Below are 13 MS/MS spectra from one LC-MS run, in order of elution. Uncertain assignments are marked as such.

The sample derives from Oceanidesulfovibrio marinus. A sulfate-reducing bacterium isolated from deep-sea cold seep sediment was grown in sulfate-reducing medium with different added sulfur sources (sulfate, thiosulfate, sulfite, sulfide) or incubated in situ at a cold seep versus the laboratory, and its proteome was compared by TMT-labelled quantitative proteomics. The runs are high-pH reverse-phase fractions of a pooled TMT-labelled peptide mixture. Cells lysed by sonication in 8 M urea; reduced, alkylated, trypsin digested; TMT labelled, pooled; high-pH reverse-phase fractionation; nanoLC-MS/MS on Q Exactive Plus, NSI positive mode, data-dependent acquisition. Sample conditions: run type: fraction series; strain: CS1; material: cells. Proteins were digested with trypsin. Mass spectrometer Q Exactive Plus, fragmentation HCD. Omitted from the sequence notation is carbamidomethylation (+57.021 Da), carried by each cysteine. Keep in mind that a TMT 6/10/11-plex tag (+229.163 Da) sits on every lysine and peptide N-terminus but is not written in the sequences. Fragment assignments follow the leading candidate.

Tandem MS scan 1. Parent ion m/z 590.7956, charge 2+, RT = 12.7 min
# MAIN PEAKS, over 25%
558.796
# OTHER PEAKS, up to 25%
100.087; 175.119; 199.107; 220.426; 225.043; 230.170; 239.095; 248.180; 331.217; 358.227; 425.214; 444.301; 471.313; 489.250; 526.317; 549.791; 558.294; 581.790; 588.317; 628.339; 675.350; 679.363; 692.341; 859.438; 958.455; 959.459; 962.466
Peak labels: 175.119 -> y1 +R | 692.341 -> y6 | 489.250 -> b3 +GSD | 588.317 -> b4 +V | 675.350 -> b5 +S | 859.438 -> b7 +PS | 628.339 -> y6-CH4SO | 558.796 -> parent-CH4SO²⁺ | 581.790 -> parent-H2O²⁺ | 230.170 -> tag ion
Best hit: GSDVSPSM(ox)R
Assignment confidence: very likely, 90%
Modified residues: oxidation on M8; Cleavages seen: 5 of 8; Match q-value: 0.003

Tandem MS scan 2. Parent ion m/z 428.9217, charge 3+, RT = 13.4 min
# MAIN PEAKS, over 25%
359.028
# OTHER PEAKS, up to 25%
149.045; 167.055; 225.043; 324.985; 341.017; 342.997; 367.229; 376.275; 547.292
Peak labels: 376.275 -> y1 +K | 367.229 -> b1 +H
Best hit: HPSQMVK
Assignment confidence: very likely, 90%
Modified residues: only the fixed ones; Cleavages seen: 2 of 6; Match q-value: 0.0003

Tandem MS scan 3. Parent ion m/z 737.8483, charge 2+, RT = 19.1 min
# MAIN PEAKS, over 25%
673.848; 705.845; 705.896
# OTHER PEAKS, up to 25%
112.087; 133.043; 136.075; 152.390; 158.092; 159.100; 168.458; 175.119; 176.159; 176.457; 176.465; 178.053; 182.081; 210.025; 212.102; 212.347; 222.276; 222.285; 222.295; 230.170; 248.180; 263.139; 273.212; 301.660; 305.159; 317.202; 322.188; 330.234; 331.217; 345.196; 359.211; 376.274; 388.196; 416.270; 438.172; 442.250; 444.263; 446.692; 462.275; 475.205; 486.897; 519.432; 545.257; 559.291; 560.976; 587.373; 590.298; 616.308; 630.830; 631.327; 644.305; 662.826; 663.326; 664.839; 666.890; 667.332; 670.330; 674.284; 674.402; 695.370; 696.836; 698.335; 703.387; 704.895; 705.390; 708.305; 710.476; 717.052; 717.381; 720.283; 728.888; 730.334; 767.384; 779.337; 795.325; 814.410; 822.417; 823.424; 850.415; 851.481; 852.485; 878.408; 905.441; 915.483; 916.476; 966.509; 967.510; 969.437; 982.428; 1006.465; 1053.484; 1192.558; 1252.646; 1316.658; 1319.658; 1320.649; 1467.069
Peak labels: 175.119 -> y1 +R | 322.188 -> y2 +F | 767.384 -> y6 | 969.437 -> y8 +SD | 359.211 -> b1 +E | 708.305 -> b4 +M(ox)SD | 779.337 -> b5 +A | 878.408 -> b6 +V | 1006.465 -> b7 +Q | 158.092 -> y1-NH3 | 305.159 -> y2-NH3 | 703.387 -> y6-CH4SO | 905.441 -> y8-CH4SO | 442.250 -> b2-CH4SO | 644.305 -> b4-CH4SO | 814.410 -> b6-CH4SO | 331.217 -> a1 | 850.415 -> a6 | 705.845 -> parent-CH4SO²⁺ | 112.087 -> Imm-R-NH3 | 230.170 -> tag ion
Best hit: EM(ox)SDAVQM(ox)FR
Assignment confidence: very likely, 90%
Modified residues: oxidation on M2 and oxidation on M8; Cleavages seen: 8 of 9; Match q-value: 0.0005

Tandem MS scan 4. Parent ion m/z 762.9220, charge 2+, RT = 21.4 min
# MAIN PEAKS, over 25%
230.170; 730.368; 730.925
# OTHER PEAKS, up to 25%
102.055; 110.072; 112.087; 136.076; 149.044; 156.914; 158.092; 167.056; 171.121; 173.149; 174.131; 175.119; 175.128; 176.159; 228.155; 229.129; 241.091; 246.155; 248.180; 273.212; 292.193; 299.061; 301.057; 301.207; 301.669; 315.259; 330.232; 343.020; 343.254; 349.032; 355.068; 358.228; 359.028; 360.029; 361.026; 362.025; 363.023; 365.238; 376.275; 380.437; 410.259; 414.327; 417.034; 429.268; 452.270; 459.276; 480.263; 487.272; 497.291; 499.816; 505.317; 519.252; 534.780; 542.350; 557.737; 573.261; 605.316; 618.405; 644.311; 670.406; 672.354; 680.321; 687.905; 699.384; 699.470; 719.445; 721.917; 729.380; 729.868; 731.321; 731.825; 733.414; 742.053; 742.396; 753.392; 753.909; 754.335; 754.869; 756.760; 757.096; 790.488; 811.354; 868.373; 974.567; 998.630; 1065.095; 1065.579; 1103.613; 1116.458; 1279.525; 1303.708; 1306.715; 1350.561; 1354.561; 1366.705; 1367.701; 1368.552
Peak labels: 376.275 -> y1 +K | 505.317 -> y2 +E | 618.405 -> y3 +I | 719.445 -> y4 +T | 790.488 -> y5 +A | 358.228 -> b1 +Q | 487.272 -> b2 +E | 974.567 -> y7-CH4SO | 1103.613 -> y8-CH4SO | 742.396 -> b5-CH4SO | 330.232 -> a1 | 459.276 -> a2 | 730.925 -> parent-CH4SO²⁺ | 753.909 -> parent-H2O²⁺ | 102.055 -> Imm-E | 230.170 -> tag ion
Best hit: QEM(ox)TATIEK
Assignment confidence: very likely, 90%
Modified residues: oxidation on M3; Cleavages seen: 7 of 8; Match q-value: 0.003

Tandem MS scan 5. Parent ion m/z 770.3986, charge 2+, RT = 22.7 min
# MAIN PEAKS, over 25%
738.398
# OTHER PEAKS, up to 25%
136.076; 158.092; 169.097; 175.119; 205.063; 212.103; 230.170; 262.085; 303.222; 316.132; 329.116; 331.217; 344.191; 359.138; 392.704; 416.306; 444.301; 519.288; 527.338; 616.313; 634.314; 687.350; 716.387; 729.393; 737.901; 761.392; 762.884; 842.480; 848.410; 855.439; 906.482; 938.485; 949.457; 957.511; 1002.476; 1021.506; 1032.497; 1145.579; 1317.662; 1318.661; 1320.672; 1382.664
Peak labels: 175.119 -> y1 +R | 519.288 -> y5 | 634.314 -> y6 +D | 848.410 -> y8 +VD | 949.457 -> y9 +T | 331.217 -> b1 +T | 444.301 -> b2 +I | 906.482 -> b6 | 1021.506 -> b7 +D | 158.092 -> y1-NH3 | 344.191 -> y3-NH3 | 1032.497 -> y10-CH4SO | 1145.579 -> y11-CH4SO | 527.338 -> b3-CH4SO | 842.480 -> b6-CH4SO | 957.511 -> b7-CH4SO | 303.222 -> a1 | 416.306 -> a2 | 738.398 -> parent-CH4SO²⁺ | 761.392 -> parent-H2O²⁺ | 230.170 -> tag ion
Best hit: TIM(ox)TVDDSASVR
Assignment confidence: near certain, 99%
Modified residues: oxidation on M3; Cleavages seen: 7 of 11; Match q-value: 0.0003

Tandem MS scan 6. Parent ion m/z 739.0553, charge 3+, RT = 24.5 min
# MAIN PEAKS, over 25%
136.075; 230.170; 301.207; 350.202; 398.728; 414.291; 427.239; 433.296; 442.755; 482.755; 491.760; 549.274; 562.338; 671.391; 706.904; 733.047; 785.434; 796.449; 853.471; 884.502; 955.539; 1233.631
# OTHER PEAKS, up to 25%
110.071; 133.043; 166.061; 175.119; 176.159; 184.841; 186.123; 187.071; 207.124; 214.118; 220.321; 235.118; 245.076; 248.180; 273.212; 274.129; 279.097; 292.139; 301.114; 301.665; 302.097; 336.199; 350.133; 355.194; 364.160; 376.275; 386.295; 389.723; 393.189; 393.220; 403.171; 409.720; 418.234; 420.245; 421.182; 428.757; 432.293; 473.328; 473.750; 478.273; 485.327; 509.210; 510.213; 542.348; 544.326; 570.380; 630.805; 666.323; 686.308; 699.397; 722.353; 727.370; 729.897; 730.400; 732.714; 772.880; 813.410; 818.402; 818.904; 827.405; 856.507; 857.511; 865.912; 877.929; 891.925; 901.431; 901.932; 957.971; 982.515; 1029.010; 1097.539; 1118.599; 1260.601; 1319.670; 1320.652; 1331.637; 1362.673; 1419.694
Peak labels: 376.275 -> y1 +K | 433.296 -> y2 +G | 562.338 -> y3 +E | 699.397 -> y4 +H | 350.202 -> y4²⁺ | 796.449 -> y5 +P | 398.728 -> y5²⁺ | 853.471 -> y6 +G | 427.239 -> y6²⁺ | 982.515 -> y7 +E | 491.760 -> y7²⁺ | 1097.539 -> y8 +D | 549.274 -> y8²⁺ | 1260.601 -> y9 +Y | 630.805 -> y9²⁺ | 1331.637 -> y10 +A | 666.323 -> y10²⁺ | 772.880 -> y12²⁺ +NV | 865.912 -> y14²⁺ +GE | 901.431 -> y15²⁺ +A | 957.971 -> y16²⁺ +L | 301.207 -> b1 +A | 414.291 -> b2 +L | 485.327 -> b3 +A | 542.348 -> b4 +G | 671.391 -> b5 +E | 785.434 -> b6 +N | 884.502 -> b7 +V | 955.539 -> b8 +A | 1118.599 -> b9 +Y | 1233.631 -> b10 +D | 1362.673 -> b11 +E | 1419.694 -> b12 +G | 827.405 -> b14²⁺ +PH | 891.925 -> b15²⁺ +E | 544.326 -> y3-H2O | 389.723 -> y5-H2O²⁺ | 418.234 -> y6-H2O²⁺ | 482.755 -> y7-H2O²⁺ | 818.402 -> b14-H2O²⁺ | 273.212 -> a1 | 386.295 -> a2 | 856.507 -> a7 | 733.047 -> parent-H2O³⁺ | 186.123 -> NV-CO internal | 187.071 -> GE internal | 207.124 -> PH-CO internal | 214.118 -> NV internal | 235.118 -> PH internal | 245.076 -> DE internal | 279.097 -> YD internal | 292.139 -> GPH internal | 301.114 -> GEN internal | 302.097 -> DEG internal | 350.133 -> AYD internal | 364.160 -> PHE internal | 421.182 -> EGPH internal | 110.071 -> Imm-H | 136.075 -> Imm-Y | 230.170 -> tag ion | 818.904 -> b14-H2O²⁺ M+1 | 857.511 -> a7 M+1 | 901.932 -> y15²⁺ M+1
Best hit: ALAGENVAYDEGPHEGK
Assignment confidence: near certain, 99%
Modified residues: only the fixed ones; Cleavages seen: 16 of 16; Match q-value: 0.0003

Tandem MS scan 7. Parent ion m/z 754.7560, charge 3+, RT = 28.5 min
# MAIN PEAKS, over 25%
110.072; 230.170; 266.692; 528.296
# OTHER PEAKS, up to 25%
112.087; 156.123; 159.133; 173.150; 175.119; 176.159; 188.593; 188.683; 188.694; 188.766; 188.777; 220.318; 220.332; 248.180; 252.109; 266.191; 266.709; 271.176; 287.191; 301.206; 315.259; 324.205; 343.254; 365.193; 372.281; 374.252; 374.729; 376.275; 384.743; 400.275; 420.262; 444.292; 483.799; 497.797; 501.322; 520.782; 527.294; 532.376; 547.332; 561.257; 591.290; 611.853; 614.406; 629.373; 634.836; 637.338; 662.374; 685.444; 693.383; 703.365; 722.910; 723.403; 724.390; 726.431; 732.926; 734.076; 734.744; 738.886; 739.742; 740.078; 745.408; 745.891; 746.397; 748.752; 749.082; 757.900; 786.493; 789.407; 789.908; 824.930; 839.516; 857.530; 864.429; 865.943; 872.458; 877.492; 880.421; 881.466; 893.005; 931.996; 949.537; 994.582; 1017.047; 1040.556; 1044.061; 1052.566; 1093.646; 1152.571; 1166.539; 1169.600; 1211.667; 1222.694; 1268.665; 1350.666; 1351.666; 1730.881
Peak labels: 175.119 -> y1 +R | 532.376 -> y2 +K | 266.692 -> y2²⁺ | 324.205 -> y3²⁺ +D | 374.729 -> y4²⁺ +T | 877.492 -> y5 +E | 1040.556 -> y6 +Y | 520.782 -> y6²⁺ | 1169.600 -> y7 +E | 1268.665 -> y8 +V | 634.836 -> y8²⁺ | 703.365 -> y9²⁺ +H | 738.886 -> y10²⁺ +A | 789.407 -> y11²⁺ +T | 824.930 -> y12²⁺ +A | 881.466 -> y13²⁺ +I | 931.996 -> y14²⁺ +T | 287.191 -> b1 +G | 400.275 -> b2 +I | 501.322 -> b3 +T | 614.406 -> b4 +I | 685.444 -> b5 +A | 786.493 -> b6 +T | 857.530 -> b7 +A | 994.582 -> b8 +H | 497.797 -> b8²⁺ | 1093.646 -> b9 +V | 547.332 -> b9²⁺ | 1222.694 -> b10 +E | 611.853 -> b10²⁺ | 693.383 -> b11²⁺ +Y | 757.900 -> b12²⁺ +E | 1730.881 -> b14 +TD | 865.943 -> b14²⁺ | 1152.571 -> y7-NH3 | 872.458 -> y13-H2O²⁺ | 839.516 -> b7-H2O | 372.281 -> a2 | 748.752 -> parent-H2O³⁺ | 749.082 -> parent-NH3³⁺ | 110.072 -> Imm-H | 112.087 -> Imm-R-NH3 | 230.170 -> tag ion | 789.908 -> y11²⁺ M+1
Best hit: GITIATAHVEYETDKR
Assignment confidence: near certain, 99%
Modified residues: only the fixed ones; Cleavages seen: 15 of 15; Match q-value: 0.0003

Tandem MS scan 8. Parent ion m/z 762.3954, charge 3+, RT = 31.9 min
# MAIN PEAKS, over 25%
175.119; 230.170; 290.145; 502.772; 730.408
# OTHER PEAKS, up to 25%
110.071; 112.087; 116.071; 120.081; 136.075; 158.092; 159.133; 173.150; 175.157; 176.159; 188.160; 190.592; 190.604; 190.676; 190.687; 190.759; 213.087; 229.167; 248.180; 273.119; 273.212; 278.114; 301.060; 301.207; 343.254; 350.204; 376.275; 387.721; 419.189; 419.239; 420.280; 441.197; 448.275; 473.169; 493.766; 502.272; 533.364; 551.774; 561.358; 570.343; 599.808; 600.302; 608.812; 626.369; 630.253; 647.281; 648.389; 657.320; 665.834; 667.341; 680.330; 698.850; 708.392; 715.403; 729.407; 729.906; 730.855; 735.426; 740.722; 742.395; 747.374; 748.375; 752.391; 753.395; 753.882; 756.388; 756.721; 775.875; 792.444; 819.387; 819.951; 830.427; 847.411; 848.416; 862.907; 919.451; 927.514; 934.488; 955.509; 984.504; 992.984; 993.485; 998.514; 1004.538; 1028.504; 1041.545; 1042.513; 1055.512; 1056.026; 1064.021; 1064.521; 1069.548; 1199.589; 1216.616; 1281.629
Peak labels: 175.119 -> y1 +R | 290.145 -> y2 +D | 419.189 -> y3 +E | 647.281 -> y5 +PM | 1004.538 -> y6 +K | 502.772 -> y6²⁺ | 1216.616 -> y8 +PD | 608.812 -> y8²⁺ | 665.834 -> y9²⁺ +N | 775.875 -> y11²⁺ +GY | 819.387 -> y12²⁺ +S | 862.907 -> y13²⁺ +S | 919.451 -> y14²⁺ +I | 992.984 -> y15²⁺ +F | 301.207 -> b1 +A | 448.275 -> b2 +F | 561.358 -> b3 +I | 648.389 -> b4 +S | 735.426 -> b5 +S | 792.444 -> b6 +G | 955.509 -> b7 +Y | 1069.548 -> b8 +N | 1281.629 -> b10 +PD | 819.951 -> b11²⁺ +K | 998.514 -> b14²⁺ +PME | 1056.026 -> b15²⁺ +D | 158.092 -> y1-NH3 | 273.119 -> y2-NH3 | 630.253 -> y5-NH3 | 493.766 -> y6-H2O²⁺ | 551.774 -> y7-NH3²⁺ | 1199.589 -> y8-NH3 | 599.808 -> y8-H2O²⁺ | 600.302 -> y8-NH3²⁺ | 657.320 -> y9-NH3²⁺ | 273.212 -> a1 | 420.280 -> a2 | 533.364 -> a3 | 927.514 -> a7 | 756.388 -> parent-H2O³⁺ | 756.721 -> parent-NH3³⁺ | 213.087 -> PD internal | 278.114 -> YN internal | 473.169 -> PMED internal | 570.343 -> PDK internal | 715.403 -> KPME internal | 112.087 -> Imm-R-NH3 | 120.081 -> Imm-F | 136.075 -> Imm-Y | 230.170 -> tag ion | 993.485 -> y15²⁺ M+1
Best hit: AFISSGYNPDKPMEDR
Assignment confidence: near certain, 99%
Modified residues: only the fixed ones; Cleavages seen: 13 of 15; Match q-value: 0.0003

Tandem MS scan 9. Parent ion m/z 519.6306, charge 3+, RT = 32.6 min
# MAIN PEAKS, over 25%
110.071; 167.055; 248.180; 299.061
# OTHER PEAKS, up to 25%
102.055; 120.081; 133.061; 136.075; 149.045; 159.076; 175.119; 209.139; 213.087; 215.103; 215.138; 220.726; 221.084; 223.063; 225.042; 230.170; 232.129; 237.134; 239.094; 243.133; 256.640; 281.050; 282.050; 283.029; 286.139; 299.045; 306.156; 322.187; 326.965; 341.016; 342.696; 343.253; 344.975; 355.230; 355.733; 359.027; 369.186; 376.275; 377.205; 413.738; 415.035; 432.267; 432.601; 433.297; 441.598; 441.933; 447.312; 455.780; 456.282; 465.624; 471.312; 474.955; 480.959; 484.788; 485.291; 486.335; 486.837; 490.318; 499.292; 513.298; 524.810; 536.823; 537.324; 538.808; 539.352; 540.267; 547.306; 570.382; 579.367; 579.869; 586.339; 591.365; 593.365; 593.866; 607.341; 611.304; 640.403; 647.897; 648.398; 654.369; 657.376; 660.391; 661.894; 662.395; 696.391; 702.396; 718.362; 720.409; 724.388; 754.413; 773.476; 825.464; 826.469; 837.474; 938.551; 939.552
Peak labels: 376.275 -> y1 +K | 433.297 -> y2 +G | 490.318 -> y3 +G | 591.365 -> y4 +T | 720.409 -> y5 +E | 377.205 -> b1 +M(ox) | 540.267 -> b2 +Y | 611.304 -> b3 +A | 724.388 -> b4 +I | 837.474 -> b5 +I | 702.396 -> y5-H2O | 547.306 -> b3-CH4SO | 660.391 -> b4-CH4SO | 773.476 -> b5-CH4SO | 696.391 -> a4 | 102.055 -> Imm-E | 136.075 -> Imm-Y | 230.170 -> tag ion
Best hit: M(ox)YAIIETGGK
Assignment confidence: very likely, 90%
Modified residues: oxidation on M1; Cleavages seen: 9 of 9; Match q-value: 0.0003

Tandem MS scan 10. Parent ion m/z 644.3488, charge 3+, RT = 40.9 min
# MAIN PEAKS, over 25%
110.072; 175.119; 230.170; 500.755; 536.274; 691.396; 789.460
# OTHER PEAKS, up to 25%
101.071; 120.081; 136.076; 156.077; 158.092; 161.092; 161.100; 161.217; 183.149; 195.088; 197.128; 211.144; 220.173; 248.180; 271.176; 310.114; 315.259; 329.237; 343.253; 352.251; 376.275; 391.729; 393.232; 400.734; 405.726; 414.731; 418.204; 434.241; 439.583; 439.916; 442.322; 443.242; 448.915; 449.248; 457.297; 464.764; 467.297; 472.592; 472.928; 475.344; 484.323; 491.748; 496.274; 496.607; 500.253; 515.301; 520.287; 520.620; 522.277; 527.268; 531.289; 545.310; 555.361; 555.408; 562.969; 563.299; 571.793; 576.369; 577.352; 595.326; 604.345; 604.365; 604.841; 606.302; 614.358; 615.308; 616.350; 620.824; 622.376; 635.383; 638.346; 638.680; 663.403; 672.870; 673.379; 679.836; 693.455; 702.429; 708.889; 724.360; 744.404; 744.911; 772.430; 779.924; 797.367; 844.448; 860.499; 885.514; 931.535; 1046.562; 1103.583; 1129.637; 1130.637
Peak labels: 175.119 -> y1 +R | 484.323 -> y4 +PVI | 555.361 -> y5 +A | 702.429 -> y6 +F | 789.460 -> y7 +S | 860.499 -> y8 +A | 931.535 -> y9 +A | 1046.562 -> y10 +D | 1103.583 -> y11 +G | 620.824 -> y12²⁺ +H | 343.253 -> b1 +L | 457.297 -> b2 +N | 604.365 -> b3 +F | 691.396 -> b4 +S | 414.731 -> b5²⁺ +H | 443.242 -> b6²⁺ +G | 500.755 -> b7²⁺ +D | 536.274 -> b8²⁺ +A | 571.793 -> b9²⁺ +A | 615.308 -> b10²⁺ +S | 724.360 -> b12²⁺ +FA | 158.092 -> y1-NH3 | 271.176 -> y2-NH3 | 467.297 -> y4-NH3 | 772.430 -> y7-NH3 | 673.379 -> b4-H2O | 405.726 -> b5-H2O²⁺ | 434.241 -> b6-H2O²⁺ | 491.748 -> b7-H2O²⁺ | 527.268 -> b8-H2O²⁺ | 606.302 -> b10-H2O²⁺ | 679.836 -> b11-H2O²⁺ | 315.259 -> a1 | 576.369 -> a3 | 663.403 -> a4 | 638.346 -> parent-H2O³⁺ | 195.088 -> HG internal | 197.128 -> PV internal | 310.114 -> HGD internal | 110.072 -> Imm-H | 120.081 -> Imm-F | 230.170 -> tag ion | 638.680 -> parent-H2O³⁺ M+1
Best hit: LNFSHGDAASFAPVIR
Assignment confidence: near certain, 99%
Modified residues: only the fixed ones; Cleavages seen: 13 of 15; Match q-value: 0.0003

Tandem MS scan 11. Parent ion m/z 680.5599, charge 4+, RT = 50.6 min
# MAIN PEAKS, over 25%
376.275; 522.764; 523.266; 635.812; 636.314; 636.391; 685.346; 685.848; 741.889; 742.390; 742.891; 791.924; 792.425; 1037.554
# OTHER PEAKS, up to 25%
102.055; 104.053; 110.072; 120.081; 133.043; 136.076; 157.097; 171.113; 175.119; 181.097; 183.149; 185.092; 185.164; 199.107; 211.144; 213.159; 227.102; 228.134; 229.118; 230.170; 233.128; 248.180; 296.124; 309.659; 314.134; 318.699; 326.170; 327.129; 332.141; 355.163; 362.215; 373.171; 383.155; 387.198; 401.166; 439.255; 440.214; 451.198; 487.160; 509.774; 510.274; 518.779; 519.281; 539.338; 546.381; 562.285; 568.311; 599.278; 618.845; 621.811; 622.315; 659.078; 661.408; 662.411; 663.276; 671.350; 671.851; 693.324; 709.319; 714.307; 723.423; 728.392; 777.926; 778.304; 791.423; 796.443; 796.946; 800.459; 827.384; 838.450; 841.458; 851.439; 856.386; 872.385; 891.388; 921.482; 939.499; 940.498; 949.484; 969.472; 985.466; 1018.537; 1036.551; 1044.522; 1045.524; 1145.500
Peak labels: 175.119 -> y1 +R | 451.198 -> y3 +EM(ox) | 663.276 -> y5 +PD | 332.141 -> y5²⁺ | 778.304 -> y6 +D | 891.388 -> y7 +L | 562.285 -> b3 +TAC | 709.319 -> b4 +M(ox) | 872.385 -> b5 +Y | 985.466 -> b6 +I | 1145.500 -> b7 +C | 387.198 -> y3-CH4SO | 599.278 -> y5-CH4SO | 714.307 -> y6-CH4SO | 827.384 -> y7-CH4SO | 102.055 -> Imm-E | 104.053 -> Imm-M | 133.043 -> Imm-C(cam) | 136.076 -> Imm-Y | 230.170 -> tag ion
Best hit: TACM(ox)YICPNDLMILDPDEM(ox)R
Assignment confidence: very likely, 85%
Modified residues: oxidation on M4 and oxidation on M19; Cleavages seen: 10 of 19; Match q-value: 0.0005

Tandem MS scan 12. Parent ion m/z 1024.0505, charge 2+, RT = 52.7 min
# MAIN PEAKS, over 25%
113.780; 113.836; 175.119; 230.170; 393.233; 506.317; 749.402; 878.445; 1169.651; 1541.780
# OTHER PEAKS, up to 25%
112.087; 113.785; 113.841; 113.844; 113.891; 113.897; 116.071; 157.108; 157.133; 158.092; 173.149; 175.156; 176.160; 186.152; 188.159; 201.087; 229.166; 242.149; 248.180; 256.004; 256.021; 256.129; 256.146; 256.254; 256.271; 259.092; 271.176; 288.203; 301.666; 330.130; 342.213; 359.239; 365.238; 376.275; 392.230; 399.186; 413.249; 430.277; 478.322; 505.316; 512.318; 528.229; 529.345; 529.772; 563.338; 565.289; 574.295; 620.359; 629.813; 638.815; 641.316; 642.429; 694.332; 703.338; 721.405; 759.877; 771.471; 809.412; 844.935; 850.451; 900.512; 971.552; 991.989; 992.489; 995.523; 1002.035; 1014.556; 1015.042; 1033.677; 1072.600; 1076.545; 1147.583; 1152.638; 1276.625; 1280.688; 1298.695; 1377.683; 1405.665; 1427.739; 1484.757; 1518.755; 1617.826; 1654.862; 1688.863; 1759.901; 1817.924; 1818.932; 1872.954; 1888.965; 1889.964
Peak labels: 175.119 -> y1 +R | 288.203 -> y2 +L | 359.239 -> y3 +A | 430.277 -> y4 +A | 529.345 -> y5 +V | 642.429 -> y6 +L | 771.471 -> y7 +E | 900.512 -> y8 +E | 971.552 -> y9 +A | 1072.600 -> y10 +T | 1169.651 -> y11 +P | 1298.695 -> y12 +E | 1427.739 -> y13 +E | 1484.757 -> y14 +G | 1541.780 -> y15 +G | 1654.862 -> y16 +L | 393.233 -> b1 +Y | 506.317 -> b2 +L | 563.338 -> b3 +G | 620.359 -> b4 +G | 749.402 -> b5 +E | 878.445 -> b6 +E | 1076.545 -> b8 +PT | 1147.583 -> b9 +A | 1276.625 -> b10 +E | 1405.665 -> b11 +E | 1518.755 -> b12 +L | 1617.826 -> b13 +V | 1688.863 -> b14 +A | 1759.901 -> b15 +A | 157.108 -> y1-H2O | 158.092 -> y1-NH3 | 271.176 -> y2-NH3 | 342.213 -> y3-NH3 | 413.249 -> y4-NH3 | 512.318 -> y5-NH3 | 1280.688 -> y12-H2O | 365.238 -> a1 | 478.322 -> a2 | 721.405 -> a5 | 850.451 -> a6 | 1015.042 -> parent-H2O²⁺ | 201.087 -> AE internal | 242.149 -> VAA internal | 259.092 -> EE internal | 330.130 -> AEE internal | 399.186 -> EPTA internal | 528.229 -> PTAEE internal | 641.316 -> PTAEEL internal | 112.087 -> Imm-R-NH3 | 230.170 -> tag ion
Best hit: YLGGEEPTAEELVAALR
Assignment confidence: near certain, 99%
Modified residues: only the fixed ones; Cleavages seen: 16 of 16; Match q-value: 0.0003

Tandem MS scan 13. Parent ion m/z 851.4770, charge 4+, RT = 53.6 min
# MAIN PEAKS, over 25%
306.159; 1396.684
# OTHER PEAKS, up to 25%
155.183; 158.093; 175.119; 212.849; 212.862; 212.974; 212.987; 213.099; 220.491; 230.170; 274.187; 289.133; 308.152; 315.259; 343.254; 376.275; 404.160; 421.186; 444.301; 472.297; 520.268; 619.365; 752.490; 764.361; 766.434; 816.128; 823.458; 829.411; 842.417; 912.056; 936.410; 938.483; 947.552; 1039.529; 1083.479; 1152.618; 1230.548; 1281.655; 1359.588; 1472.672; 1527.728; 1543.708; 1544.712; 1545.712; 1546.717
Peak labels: 175.119 -> y1 +R | 274.187 -> y2 +V | 947.552 -> y16²⁺ | 343.254 -> b1 +L | 158.093 -> y1-NH3 | 315.259 -> a1 | 230.170 -> tag ion
Best hit: LGVETCDGVVIHSLIGNLKPGDIPADVR
Assignment confidence: toss-up, 60%